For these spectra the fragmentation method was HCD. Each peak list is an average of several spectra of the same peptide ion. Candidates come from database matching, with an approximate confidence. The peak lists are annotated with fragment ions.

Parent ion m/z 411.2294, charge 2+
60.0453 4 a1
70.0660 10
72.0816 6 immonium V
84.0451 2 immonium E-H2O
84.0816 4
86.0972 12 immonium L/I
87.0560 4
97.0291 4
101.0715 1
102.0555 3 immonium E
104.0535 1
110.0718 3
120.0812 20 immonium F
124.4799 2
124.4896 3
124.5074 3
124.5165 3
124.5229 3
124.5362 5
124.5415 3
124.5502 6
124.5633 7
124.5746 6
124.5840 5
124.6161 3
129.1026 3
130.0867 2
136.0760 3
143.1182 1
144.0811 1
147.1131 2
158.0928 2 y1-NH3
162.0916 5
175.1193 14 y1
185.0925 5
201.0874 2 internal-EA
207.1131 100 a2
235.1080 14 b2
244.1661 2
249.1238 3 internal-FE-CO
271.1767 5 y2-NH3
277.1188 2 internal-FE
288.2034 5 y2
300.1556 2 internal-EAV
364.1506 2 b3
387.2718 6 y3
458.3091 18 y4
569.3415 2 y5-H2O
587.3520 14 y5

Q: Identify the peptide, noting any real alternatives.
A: SFEAVIR (high)

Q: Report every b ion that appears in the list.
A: b2 and b3.

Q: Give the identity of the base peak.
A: The ion at m/z 207.1131 is a2, corresponding to the first 2 residues (SF), charge 1+, minus CO.

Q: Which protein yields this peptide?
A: Relaxosome protein TraY (traY, P06627), residues 38 to 44.

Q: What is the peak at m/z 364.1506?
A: m/z 364.1506, ion b3, the first 3 residues (SFE), charge 1+.